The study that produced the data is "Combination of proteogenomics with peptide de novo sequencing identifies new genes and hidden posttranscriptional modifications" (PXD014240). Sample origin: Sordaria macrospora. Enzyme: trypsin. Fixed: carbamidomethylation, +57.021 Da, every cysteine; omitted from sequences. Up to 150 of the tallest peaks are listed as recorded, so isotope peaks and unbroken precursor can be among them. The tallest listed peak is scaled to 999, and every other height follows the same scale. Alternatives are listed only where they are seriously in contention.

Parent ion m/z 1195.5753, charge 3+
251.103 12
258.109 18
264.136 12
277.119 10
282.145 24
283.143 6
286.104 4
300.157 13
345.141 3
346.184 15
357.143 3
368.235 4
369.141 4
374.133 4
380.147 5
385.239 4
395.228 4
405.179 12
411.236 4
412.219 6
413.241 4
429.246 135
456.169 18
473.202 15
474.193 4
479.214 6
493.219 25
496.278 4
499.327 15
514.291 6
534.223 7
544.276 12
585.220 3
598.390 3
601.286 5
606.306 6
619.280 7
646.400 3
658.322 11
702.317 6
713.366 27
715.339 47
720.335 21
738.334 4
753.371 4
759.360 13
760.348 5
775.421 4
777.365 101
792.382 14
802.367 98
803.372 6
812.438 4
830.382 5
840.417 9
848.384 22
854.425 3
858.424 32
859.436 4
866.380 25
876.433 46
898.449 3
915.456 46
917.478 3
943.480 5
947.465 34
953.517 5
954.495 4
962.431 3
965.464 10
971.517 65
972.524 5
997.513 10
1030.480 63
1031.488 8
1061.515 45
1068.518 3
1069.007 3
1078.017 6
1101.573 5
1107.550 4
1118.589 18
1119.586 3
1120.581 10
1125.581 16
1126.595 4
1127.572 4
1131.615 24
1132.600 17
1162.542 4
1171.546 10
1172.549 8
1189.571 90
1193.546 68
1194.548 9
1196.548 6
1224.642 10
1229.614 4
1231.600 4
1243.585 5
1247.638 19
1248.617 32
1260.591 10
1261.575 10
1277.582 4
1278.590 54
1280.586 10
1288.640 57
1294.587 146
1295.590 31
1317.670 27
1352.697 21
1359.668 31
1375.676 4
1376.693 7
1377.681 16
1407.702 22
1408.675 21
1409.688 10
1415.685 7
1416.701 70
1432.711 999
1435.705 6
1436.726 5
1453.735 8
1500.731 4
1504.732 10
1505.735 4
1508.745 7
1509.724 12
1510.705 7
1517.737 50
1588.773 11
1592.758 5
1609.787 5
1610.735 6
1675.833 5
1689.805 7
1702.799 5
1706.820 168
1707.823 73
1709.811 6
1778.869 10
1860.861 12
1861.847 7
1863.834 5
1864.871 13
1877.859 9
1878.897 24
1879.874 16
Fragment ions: 429.25 = y4, 544.28 = y5 +D, 715.34 = y7 +GN, 802.37 = y8 +S, 915.46 = y9 +I, 1030.48 = y10 +D, 1193.55 = y11 +Y, 1294.59 = y12 +T, 1407.70 = y13 +I, 1508.75 = y14 +T, 1609.79 = y15 +T, 1706.82 = y16 +P, 1864.87 = y18 +SA, 374.13 = b4, 473.20 = b5 +V, 601.29 = b6 +K, 658.32 = b7 +G, 759.36 = b8 +T, 858.42 = b9 +V, 971.52 = b10 +I, 1118.59 = b11 +F, 1247.64 = b12 +E, 1375.68 = b13 +Q, 1504.73 = b14 +E, 1878.90 = b18, 1435.71 = b27++, 411.24 = y4-H2O, 412.22 = y4-NH3, 1277.58 = y12-NH3, 1592.76 = y15-NH3, 1689.81 = y16-NH3, 456.17 = b5-NH3, 840.42 = b9-H2O, 953.52 = b10-H2O, 954.50 = b10-NH3, 1101.57 = b11-NH3, 1229.61 = b12-H2O, 1702.80 = b16-H2O, 1860.86 = b18-H2O, 1189.57 = p-H2O+++, 282.15 = int. PTT-H2O, 283.14 = int. PNA, 300.16 = int. PTT, 345.14 = int. QES, 380.15 = int. TYD, 405.18 = int. FEQ, 413.24 = int. PTTI, 479.21 = int. YDIS, 514.29 = int. PTTIT, 534.22 = int. FEQE, 803.37 = y8 isotope, 972.52 = b10 isotope, 1031.49 = y10 isotope, 1119.59 = b11 isotope, 1194.55 = y11 isotope, 1295.59 = y12 isotope, 1505.74 = b14 isotope, 1707.82 = y16 isotope
Possible sequences:
- GDSNVKGTVIFEQESESAPTTITYDISGNDPNAK, probability 0.90
Modifications: none
Matched intensity: 39%
Bonds covered: 24 of 33
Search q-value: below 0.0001
Protein: Superoxide dismutase [Cu-Zn] (SMACR_05035, A0A8S9A5J0)
Observed mass: 3583.704 Da
Order not shown by the fragments: G1-N4, S15-E16, S17-A18, G28-N29, P31-K34